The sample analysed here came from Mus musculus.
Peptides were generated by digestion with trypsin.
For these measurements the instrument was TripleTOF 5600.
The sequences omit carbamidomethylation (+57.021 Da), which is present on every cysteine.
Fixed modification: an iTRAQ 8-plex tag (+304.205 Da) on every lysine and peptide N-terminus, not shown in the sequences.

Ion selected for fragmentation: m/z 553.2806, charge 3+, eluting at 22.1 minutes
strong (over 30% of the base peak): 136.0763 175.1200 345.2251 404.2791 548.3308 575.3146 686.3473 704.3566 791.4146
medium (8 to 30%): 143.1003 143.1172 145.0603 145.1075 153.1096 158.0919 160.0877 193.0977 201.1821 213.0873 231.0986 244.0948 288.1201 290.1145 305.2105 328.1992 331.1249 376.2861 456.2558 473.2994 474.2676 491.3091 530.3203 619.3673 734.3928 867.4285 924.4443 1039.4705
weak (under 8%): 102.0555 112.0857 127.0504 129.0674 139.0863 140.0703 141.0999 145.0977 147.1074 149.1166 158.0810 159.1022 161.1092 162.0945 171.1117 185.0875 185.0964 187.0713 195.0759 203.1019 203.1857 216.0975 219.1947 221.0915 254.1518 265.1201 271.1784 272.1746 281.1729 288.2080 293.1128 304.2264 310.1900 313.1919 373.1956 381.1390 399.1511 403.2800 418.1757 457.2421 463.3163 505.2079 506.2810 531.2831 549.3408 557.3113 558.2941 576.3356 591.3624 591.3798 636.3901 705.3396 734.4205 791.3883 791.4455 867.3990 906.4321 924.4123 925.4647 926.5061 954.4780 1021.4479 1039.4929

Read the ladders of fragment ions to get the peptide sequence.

For precursor m/z 553.2806 and charge 3+: neutral mass 1656.820 Da.

y-ion ladder, read starting at the C-terminus, from H2O plus a proton (19.018):
y1 175.1200: +156.1022 = R
y2 288.2080: +113.0880 = L/I
y3 345.2251: +57.0171 = G
y4 474.2676: +129.0425 = E
y5 575.3146: +101.0470 = T
y6 704.3566: +129.0420 = E
y7 867.4285: +163.0719 = Y
y8 924.4443: +57.0158 = G
y9 1039.4705: +115.0262 = D
Mass difference, last y ion to MH+: 618.36 = a gap consistent with Q + W, after taking off the terminal +304.21

b ions: N-terminus first, starting mass one proton (1.007):
b1 404.2791: +403.2718 = V with the terminal +304.21
b2 491.3091: +87.0300 = S
b3 548.3308: +57.0217 = G
b4 619.3673: +71.0365 = A
b5 734.3928: +115.0255 = D
b6 791.4146: +57.0218 = G
b7 954.4780: +163.0634 = Y

The spectrum is assigned to VSGADGYETEGIR, calculated mass 1656.826 Da. The mass differences alone cannot distinguish L from I.

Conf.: confident
Peaks accounted for:
102.0555,imm. E
112.0857,imm. R-NH3
127.0504,internal SG-H2O
129.0674,internal GA
136.0763,imm. Y
143.1172,internal GI-CO
145.0603,internal SG
158.0919,y1-NH3
171.1117,internal GI
175.1200,y1
187.0713,internal AD
193.0977,internal GY-CO
203.1019,internal ET-CO
213.0873,internal ET-H2O
216.0975,internal SGA
221.0915,internal GY
231.0986,internal ET
244.0948,internal GAD
265.1201,internal YE-CO
271.1784,y2-NH3
288.1201,internal TEG
288.2080,y2
293.1128,internal YE
305.2105,cleaved tag
328.1992,y3-NH3
331.1249,internal SGAD
345.2251,y3
376.2861,a1
404.2791,b1
456.2558,y4-H2O
457.2421,y4-NH3
463.3163,a2
473.2994,b2-H2O
474.2676,y4
491.3091,b2
530.3203,b3-H2O
548.3308,b3
557.3113,y5-H2O
558.2941,y5-NH3
575.3146,y5
591.3798,a4
619.3673,b4
686.3473,y6-H2O
704.3566,y6
734.3928,b5
791.4146,b6
867.4285,y7
906.4321,y8-H2O
924.4443,y8
954.4780,b7
1021.4479,y9-H2O
1039.4705,y9